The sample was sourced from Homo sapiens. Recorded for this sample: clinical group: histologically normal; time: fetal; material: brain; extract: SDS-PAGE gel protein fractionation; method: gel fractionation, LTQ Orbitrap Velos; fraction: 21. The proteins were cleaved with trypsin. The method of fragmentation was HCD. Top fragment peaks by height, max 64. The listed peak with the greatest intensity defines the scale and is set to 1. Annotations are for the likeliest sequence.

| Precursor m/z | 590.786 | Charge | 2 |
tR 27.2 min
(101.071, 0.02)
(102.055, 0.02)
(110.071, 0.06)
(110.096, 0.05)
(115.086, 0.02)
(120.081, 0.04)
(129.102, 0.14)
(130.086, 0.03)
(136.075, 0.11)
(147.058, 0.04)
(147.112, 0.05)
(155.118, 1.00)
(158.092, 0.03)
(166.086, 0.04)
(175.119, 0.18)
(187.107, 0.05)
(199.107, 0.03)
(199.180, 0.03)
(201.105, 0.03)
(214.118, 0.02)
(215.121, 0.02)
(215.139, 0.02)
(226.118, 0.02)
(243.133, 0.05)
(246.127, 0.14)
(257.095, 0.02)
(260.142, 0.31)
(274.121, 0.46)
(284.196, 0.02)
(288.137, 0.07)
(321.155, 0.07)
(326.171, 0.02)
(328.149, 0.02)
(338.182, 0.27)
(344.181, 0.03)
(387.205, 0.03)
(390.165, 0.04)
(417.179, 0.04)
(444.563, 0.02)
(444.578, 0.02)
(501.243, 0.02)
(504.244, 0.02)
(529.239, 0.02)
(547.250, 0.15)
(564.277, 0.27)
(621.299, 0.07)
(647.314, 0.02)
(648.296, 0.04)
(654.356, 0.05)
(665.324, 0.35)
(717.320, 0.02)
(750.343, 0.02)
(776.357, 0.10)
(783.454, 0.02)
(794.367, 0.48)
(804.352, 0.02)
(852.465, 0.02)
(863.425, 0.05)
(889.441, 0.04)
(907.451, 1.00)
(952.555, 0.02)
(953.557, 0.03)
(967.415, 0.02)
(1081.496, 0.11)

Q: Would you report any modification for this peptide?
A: Yes. Modification entry: carbamylation on the N-terminus.

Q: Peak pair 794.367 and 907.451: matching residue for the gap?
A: The difference is 113.084, which corresponds to leucine or isoleucine (L/I), residue mass 113.084.

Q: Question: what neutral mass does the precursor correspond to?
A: Applying (m/z − 1.00728) × 2 yields 1179.557 Da.

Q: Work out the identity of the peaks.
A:
- y1+, 175.119
- y2+, 338.182
- y4+, 564.277
- y5+, 665.324
- y6+, 794.367
- y7+, 907.451
- b2+, 274.121
- b3+, 387.205
- y1-NH3+, 158.092
- y2-NH3+, 321.155
- y4-NH3+, 547.250
- y5-H2O+, 647.314
- y5-NH3+, 648.296
- y6-H2O+, 776.357
- y7-H2O+, 889.441
- a1+, 115.086
- a2+, 246.127
- internal-TP, 199.107
- internal-LE-CO, 215.139
- internal-LE, 243.133
- internal-LET-H2O, 326.171
- internal-ETP, 328.149
- internal-LET, 344.181
- internal-PEY, 390.165
- immonium E, 102.055
- immonium Y, 136.075

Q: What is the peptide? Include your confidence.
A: {"(carb)-VMLETPEYR": 0.99}

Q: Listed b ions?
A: b2 and b3.